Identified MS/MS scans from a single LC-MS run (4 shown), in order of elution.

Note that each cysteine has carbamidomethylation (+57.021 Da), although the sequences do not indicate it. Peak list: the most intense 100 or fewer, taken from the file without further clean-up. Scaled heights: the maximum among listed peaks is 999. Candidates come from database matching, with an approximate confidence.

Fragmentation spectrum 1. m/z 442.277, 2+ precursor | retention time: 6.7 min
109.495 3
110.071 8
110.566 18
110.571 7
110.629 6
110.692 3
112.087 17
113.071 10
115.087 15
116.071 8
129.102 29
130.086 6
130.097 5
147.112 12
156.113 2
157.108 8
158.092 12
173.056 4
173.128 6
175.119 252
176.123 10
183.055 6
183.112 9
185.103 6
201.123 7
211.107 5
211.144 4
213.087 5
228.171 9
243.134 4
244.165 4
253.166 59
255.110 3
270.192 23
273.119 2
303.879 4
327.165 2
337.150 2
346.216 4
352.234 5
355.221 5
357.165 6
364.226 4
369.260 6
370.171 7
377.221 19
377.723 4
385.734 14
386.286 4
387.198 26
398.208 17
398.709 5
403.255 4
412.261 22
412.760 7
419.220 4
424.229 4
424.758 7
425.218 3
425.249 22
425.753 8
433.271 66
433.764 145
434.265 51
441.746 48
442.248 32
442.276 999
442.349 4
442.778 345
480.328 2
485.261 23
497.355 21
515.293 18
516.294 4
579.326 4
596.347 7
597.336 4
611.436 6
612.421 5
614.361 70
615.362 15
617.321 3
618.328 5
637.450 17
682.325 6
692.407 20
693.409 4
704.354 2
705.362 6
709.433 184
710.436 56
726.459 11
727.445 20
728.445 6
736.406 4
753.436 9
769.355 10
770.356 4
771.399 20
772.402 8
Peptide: IRVKPDR [high, 99%]
Formula: C38H70N14O10; From protein: Electron transfer flavoprotein subunit beta (ETFB, P38117)
Fragment assignments:
442.276 parent++
442.778 parent++ 13C
175.119 y1
709.433 b6
433.764 parent-NH3++
614.361 y5
433.271 parent-H2O++
253.166 b2-NH3
710.436 b6 13C
434.265 parent-NH3++ 13C
387.198 y3
270.192 b2
497.355 b4
692.407 b6-NH3
377.221 y6-NH3++
515.293 y4
112.087 immonium R-NH3
615.362 y5 13C
385.734 y6++
158.092 y1-NH3
176.123 y1 13C
228.171 internal VK
753.436 y6-NH3
157.108 y1-H2O
596.347 y5-H2O
370.171 y3-NH3
369.260 b3
213.087 internal PD
355.221 b6++
352.234 b3-NH3
377.723 y6-NH3++ 13C
693.409 b6-NH3 13C
597.336 y5-NH3
346.216 b6-H2O++
516.294 y4 13C
480.328 b4-NH3
273.119 y2-NH3

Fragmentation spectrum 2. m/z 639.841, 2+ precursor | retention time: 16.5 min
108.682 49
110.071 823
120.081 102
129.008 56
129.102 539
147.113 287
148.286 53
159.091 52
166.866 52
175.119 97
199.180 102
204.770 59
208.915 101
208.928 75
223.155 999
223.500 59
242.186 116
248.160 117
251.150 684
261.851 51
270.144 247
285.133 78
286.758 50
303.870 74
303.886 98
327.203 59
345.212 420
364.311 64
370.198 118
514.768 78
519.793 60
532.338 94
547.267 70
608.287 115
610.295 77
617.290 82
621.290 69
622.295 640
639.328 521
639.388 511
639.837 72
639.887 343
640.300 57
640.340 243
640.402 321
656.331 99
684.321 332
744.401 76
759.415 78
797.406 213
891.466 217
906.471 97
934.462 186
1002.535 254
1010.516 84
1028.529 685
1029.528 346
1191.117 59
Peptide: HIHFVYHPTK [high, 99%]
Formula: C62H87N17O13; From protein: Rho GTPase-activating protein 35 (ARHGAP35, Q9NRY4)
Fragment assignments:
223.155 a2
110.071 immonium H
1028.529 y8
251.150 b2
129.102 y1-H2O
345.212 y3
1029.528 y8 13C
147.113 y1
891.466 y7
797.406 b6
934.462 b7
370.198 b3-H2O
248.160 y2
120.081 immonium F
906.471 a7
1010.516 y8-H2O
285.133 internal HF
514.768 y8++
744.401 y6
639.837 parent++
547.267 internal HFVY
327.203 y3-H2O

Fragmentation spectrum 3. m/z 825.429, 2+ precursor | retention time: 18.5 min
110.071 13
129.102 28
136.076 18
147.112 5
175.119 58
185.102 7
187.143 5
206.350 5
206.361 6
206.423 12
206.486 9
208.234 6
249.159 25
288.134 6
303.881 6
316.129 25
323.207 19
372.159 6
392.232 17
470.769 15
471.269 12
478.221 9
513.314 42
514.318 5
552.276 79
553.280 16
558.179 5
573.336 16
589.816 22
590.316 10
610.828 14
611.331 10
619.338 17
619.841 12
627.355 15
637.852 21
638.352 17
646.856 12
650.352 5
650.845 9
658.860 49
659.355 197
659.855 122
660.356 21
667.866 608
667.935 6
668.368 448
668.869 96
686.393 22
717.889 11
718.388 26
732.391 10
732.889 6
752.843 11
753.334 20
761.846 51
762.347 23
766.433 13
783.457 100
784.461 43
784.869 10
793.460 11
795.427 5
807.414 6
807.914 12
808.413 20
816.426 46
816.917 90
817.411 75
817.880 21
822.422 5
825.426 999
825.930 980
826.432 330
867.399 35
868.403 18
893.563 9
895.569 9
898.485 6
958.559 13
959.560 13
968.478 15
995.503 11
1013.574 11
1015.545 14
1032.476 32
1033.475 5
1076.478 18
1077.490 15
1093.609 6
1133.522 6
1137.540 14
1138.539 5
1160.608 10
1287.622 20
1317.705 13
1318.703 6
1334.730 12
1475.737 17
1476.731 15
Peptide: WEPPKNDGGRPIQR [fairly high, 90%]
Formula: C72H112N24O21; From protein: Titin (TTN, Q8WZ42)
Fragment assignments:
825.426 parent++
825.930 parent++ 13C
667.866 y12++
668.368 y12++ 13C
826.432 parent++ 13C2
659.355 y12-NH3++
659.855 y12-NH3++ 13C
783.457 y7
668.869 y12++ 13C2
816.917 parent-NH3++
552.276 internal PPKND
175.119 y1
658.860 y12-H2O++
816.426 parent-H2O++
784.461 y7 13C
513.314 y4
867.399 b7
316.129 b2
660.356 y12-NH3++ 13C2
323.207 internal PPK
868.403 b7 13C
392.232 y7++
619.338 y11++
1475.737 b13
553.280 internal PPKND 13C
1476.731 b13 13C
610.828 y11-NH3++
1137.540 b10
1317.705 y12-NH3
766.433 y7-NH3
1334.730 y12
619.841 y11++ 13C
995.503 y9-NH3
611.331 y11-NH3++ 13C
732.391 y13++
288.134 a2
1318.703 y12-NH3 13C
732.889 y13++ 13C
898.485 y8
514.318 y4 13C
1138.539 b10 13C

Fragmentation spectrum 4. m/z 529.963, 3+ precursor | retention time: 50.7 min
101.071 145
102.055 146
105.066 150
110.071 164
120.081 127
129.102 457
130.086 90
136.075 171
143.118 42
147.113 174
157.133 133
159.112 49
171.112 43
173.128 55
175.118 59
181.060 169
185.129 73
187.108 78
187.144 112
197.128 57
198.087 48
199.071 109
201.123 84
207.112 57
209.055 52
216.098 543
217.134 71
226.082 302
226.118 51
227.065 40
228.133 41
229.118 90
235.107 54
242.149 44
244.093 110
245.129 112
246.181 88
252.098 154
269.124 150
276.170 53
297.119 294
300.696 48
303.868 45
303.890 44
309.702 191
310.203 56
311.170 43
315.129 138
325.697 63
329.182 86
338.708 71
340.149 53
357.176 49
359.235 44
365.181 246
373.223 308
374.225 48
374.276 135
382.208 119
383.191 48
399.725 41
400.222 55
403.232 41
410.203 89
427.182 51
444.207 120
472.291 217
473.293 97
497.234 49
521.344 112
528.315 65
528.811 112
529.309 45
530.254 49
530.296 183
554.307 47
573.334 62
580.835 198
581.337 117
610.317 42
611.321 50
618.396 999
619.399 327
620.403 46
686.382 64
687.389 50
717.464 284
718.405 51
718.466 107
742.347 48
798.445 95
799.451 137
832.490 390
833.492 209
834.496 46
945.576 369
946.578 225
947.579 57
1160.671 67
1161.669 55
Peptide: ENALSQLDVPFKVK [high, 99%]
Formula: C72H118N18O22; From protein: Intermembrane lipid transfer protein VPS13A (VPS13A, Q96RL7)
Fragment assignments:
618.396 y5
216.098 a2
129.102 y1-H2O
832.490 y7
945.576 y8
619.399 y5 13C
373.223 internal PFK
226.082 b2-H2O
297.119 b3-H2O
717.464 y6
946.578 y8 13C
472.291 internal VPFK
833.492 y7 13C
580.835 y10++
309.702 y5++
147.113 y1
102.055 a1
101.071 immonium Q
315.129 b3
374.276 y3
157.133 internal AL-CO
120.081 immonium F
444.207 internal SQLD
581.337 y10++ 13C
245.129 internal PF
521.344 y4
244.093 b2
718.466 y6 13C
473.293 internal VPFK 13C
130.086 y1-NH3
229.118 internal LD
410.203 b4-H2O
246.181 y2
329.182 internal LSQ
201.123 internal LS
185.129 internal AL
217.134 internal PF-CO
1160.671 y10
528.315 y9-H2O++
197.128 internal VP
947.579 y8 13C2
310.203 y5++ 13C
1161.669 y10 13C
173.128 internal LS-CO
276.170 internal FK
357.176 internal QLD
497.234 b5-H2O
374.225 internal PFK 13C
620.403 y5 13C2
834.496 y7 13C2
242.149 internal QL
359.235 y6++
311.170 internal LSQ-H2O
227.065 b2-NH3

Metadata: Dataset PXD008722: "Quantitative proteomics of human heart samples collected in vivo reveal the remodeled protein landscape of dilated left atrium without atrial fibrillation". Species sampled: Homo sapiens. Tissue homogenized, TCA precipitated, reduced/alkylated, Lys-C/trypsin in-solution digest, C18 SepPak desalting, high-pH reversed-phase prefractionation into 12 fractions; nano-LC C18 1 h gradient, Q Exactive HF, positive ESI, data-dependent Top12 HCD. The proteins had been digested by trypsin. Which fragmentation method? HCD.